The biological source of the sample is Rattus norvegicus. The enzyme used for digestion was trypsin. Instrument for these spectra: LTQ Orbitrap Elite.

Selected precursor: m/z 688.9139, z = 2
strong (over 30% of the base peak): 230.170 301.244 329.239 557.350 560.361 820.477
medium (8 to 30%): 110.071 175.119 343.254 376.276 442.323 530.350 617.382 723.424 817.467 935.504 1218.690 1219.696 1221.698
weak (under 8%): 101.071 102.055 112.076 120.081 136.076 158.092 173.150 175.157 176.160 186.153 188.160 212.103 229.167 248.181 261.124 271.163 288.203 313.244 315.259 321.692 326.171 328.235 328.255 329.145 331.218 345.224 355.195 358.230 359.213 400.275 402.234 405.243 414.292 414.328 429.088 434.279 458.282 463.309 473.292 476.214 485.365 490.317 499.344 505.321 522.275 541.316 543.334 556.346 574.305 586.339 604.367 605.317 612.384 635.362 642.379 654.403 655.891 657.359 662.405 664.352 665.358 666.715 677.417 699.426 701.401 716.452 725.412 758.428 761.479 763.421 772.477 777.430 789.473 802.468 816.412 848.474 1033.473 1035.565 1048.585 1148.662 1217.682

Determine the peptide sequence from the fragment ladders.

A neutral mass of 1375.813 Da follows from the precursor at m/z 688.9139 with charge 2+.

y-ion ladder, read starting at the C-terminus, from H2O plus a proton (19.018):
y1 376.276: +357.258 = K(+229.16)
y2 463.309: +87.033 = S
y3 560.361: +97.052 = P
y4 723.424: +163.063 = Y
y5 820.477: +97.053 = P
y6 935.504: +115.027 = D
y7 1048.585: +113.081 = L/I
From the last y ion to the whole peptide (MH+): 328.24 = V with the terminal +229.16

b fragments, read from the N-terminus, starting with one proton (1.007):
b1 329.239: +328.232 = V with the terminal +229.16
b2 442.323: +113.084 = L/I
b3 557.350: +115.027 = D
b4 654.403: +97.053 = P
b5 817.467: +163.064 = Y
Gap between the last b ion and the whole peptide (MH+, less water): 541.34 = a gap (residues unknown)

Peptide match [+229.1629]-VLDPYPSK[+229.1629]; calc. mass 1375.812 Da. These steps cannot tell L from I.

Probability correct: 99%
Assigned peaks: tag ion 230.170; b3 557.350; y3 560.361; y5 820.477; b1 329.239; a1 301.244; y1 376.276; b2 442.323; b5 817.467; y4 723.424; y6 935.504; y7 1048.585; Y immonium 136.076; a5 789.473; y2 463.309; b4 654.403; int PY 261.124; int LDP 326.171; a2 414.328; y3-NH3 543.334; y5-H2O 802.468